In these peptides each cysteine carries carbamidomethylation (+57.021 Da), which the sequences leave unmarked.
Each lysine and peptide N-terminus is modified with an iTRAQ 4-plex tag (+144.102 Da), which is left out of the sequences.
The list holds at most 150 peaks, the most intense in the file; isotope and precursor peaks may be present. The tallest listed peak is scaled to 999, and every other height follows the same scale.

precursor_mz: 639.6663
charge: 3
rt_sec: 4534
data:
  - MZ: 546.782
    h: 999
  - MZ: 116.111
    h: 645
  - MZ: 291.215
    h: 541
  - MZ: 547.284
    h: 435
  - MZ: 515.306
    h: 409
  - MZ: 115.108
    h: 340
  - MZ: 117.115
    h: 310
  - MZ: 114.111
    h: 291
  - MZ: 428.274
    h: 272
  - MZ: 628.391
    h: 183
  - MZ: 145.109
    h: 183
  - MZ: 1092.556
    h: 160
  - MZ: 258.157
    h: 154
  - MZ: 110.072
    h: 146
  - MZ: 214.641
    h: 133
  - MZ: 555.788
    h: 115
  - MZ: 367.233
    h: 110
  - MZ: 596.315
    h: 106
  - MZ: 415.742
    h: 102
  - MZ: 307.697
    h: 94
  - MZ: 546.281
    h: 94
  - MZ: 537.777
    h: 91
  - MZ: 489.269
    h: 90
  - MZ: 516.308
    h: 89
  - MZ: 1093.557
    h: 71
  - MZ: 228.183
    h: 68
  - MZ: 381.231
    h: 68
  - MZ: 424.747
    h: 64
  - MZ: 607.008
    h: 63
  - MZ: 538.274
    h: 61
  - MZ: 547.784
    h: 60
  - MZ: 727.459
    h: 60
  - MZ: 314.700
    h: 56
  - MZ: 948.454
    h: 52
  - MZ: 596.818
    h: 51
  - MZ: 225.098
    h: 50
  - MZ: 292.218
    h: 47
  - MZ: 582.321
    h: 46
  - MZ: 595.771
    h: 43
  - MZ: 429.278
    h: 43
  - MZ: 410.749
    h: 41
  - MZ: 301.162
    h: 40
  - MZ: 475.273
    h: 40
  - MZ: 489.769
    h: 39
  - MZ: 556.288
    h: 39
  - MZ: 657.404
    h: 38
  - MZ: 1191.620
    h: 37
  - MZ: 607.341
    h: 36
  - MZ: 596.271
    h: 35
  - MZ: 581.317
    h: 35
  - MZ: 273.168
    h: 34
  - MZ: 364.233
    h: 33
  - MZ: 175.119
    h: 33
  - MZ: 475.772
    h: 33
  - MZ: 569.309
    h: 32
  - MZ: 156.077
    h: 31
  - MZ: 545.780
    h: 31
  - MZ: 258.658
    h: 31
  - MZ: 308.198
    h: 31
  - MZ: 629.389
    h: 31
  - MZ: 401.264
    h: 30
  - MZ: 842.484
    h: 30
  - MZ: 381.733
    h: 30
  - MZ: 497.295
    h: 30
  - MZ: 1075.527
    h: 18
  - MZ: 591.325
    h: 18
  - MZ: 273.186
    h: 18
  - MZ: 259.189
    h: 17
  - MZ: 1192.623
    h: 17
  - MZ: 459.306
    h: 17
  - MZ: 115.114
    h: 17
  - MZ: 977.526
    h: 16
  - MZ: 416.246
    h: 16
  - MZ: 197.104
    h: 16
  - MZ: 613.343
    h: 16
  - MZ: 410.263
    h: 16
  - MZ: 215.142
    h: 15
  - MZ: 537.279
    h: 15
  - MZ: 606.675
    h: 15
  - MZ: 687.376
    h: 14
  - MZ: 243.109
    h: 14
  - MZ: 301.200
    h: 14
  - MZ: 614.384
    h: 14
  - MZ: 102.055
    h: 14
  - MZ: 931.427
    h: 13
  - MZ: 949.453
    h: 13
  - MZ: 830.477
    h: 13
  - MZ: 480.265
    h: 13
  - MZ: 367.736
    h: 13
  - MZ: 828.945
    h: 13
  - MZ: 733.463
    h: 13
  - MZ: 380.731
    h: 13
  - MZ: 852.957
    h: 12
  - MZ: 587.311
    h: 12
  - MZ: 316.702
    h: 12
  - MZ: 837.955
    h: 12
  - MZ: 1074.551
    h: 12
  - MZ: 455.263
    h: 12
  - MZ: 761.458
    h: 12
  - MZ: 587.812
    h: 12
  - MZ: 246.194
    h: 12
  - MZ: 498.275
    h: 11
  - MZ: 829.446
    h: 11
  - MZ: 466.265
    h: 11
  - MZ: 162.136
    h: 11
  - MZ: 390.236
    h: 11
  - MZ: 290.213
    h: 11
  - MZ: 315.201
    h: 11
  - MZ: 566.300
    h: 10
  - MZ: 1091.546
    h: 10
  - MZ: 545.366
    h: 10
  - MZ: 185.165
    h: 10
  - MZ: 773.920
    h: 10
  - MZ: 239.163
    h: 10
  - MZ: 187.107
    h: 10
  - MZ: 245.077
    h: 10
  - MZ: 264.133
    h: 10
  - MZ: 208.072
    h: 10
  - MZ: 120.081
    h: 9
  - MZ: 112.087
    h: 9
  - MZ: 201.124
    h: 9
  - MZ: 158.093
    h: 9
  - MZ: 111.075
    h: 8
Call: QKS(+79.97)FSEDVISHK (prob. 0.85); else QKSFS(+79.97)EDVISHK (prob. 0.15)
Modifications: phosphorylation on S3 | Order not shown by the fragments: S3-E6
What each peak is (best match):
| m/z | ion |
|---|---|
| 291.215 | y1 |
| 428.274 | y2 |
| 214.641 | y2^2+ |
| 515.306 | y3 |
| 258.157 | y3^2+ |
| 628.391 | y4 |
| 314.700 | y4^2+ |
| 727.459 | y5 |
| 364.233 | y5^2+ |
| 842.484 | y6 |
| 273.168 | b1 |
| 545.366 | b2 |
| 273.186 | b2^2+ |
| 595.771 | b7^2+ |
| 410.263 | y2-H2O |
| 497.295 | y3-H2O |
| 498.275 | y3-NH3 |
| 773.920 | y11-H3PO4^2+ |
| 614.384 | b3-H3PO4 |
| 307.697 | b3-H3PO4^2+ |
| 761.458 | b4-H3PO4 |
| 381.231 | b4-H3PO4^2+ |
| 424.747 | b5-H3PO4^2+ |
| 977.526 | b6-H3PO4 |
| 489.269 | b6-H3PO4^2+ |
| 1092.556 | b7-H3PO4 |
| 546.782 | b7-H3PO4^2+ |
| 1191.620 | b8-H3PO4 |
| 596.315 | b8-H3PO4^2+ |
| 607.008 | precursor-H3PO4^3+ |
| 197.104 | int SH-CO |
| 201.124 | int IS |
| 225.098 | int SH |
| 245.077 | int ED |
| 102.055 | E immonium |
| 110.072 | H immonium |
| 120.081 | F immonium |
| 145.109 | intact tag |
| 114.111 | reporter ion |
| 115.108 | reporter ion |
| 115.114 | reporter ion |
| 116.111 | reporter ion |
| 117.115 | reporter ion |
| 111.075 | H immonium isotope |
| 215.142 | y2^2+ isotope |
| 258.658 | y3^2+ isotope |
| 292.218 | y1 isotope |
| 308.198 | b3-H3PO4^2+ isotope |
| 315.201 | y4^2+ isotope |
| 381.733 | b4-H3PO4^2+ isotope |
| 429.278 | y2 isotope |
| 489.769 | b6-H3PO4^2+ isotope |
| 516.308 | y3 isotope |
| 547.284 | b7-H3PO4^2+ isotope |
| 547.784 | b7-H3PO4^2+ 2nd isotope |
| 596.271 | b7^2+ isotope |
| 596.818 | b8-H3PO4^2+ isotope |
| 607.341 | precursor-H3PO4^3+ isotope |
| 629.389 | y4 isotope |
| 1093.557 | b7-H3PO4 isotope |
| 1192.623 | b8-H3PO4 isotope |

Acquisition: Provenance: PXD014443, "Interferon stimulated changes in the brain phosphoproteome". This one is from Mus musculus. Sample conditions: material: primary astrocytes; extract: singly phosphorylated peptides; fraction: 2. The enzyme used for digestion was trypsin. Instrument | Q Exactive.